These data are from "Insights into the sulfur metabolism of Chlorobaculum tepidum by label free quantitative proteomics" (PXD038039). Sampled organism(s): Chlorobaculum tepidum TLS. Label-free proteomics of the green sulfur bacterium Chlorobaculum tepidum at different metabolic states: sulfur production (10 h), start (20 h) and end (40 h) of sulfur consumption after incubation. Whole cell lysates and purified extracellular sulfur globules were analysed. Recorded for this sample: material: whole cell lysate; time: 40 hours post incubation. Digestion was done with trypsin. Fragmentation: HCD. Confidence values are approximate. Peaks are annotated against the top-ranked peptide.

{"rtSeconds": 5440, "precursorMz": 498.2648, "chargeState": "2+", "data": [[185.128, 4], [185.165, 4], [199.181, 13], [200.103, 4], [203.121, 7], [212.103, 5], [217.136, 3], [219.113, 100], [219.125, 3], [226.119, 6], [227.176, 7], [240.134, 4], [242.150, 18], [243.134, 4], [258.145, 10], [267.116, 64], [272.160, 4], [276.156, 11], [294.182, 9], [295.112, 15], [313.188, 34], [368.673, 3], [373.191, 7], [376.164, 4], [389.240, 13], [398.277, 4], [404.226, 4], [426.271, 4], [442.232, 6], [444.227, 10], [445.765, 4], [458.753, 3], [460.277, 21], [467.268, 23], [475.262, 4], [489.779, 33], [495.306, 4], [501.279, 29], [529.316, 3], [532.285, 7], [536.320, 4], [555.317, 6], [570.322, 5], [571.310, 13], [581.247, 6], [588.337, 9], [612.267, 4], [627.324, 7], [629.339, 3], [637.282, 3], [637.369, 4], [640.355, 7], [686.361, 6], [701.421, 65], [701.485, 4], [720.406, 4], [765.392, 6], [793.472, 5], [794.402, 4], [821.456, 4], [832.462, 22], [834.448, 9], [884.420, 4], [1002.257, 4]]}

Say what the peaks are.
276.156 = y2, 389.240 = y3, 460.277 = y4, 588.337 = y5, 701.421 = y6, 832.462 = y7, 295.112 = b2, 258.145 = y2-H2O, 570.322 = y5-H2O, 571.310 = y5-NH3, 267.116 = a2, 313.188 = internal-LQA, 373.191 = internal-MLQ, 426.271 = internal-LQAI, 442.232 = internal-QAIE, 444.227 = internal-MLQA

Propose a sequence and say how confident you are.
YMLQAIEK
P(correct): 0.99

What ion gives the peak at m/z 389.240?
m/z 389.240: y3, the last 3 residues (IEK), charge 1+.

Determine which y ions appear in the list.
y2, y3, y4, y5, y6 and y7.

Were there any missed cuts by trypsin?
None present.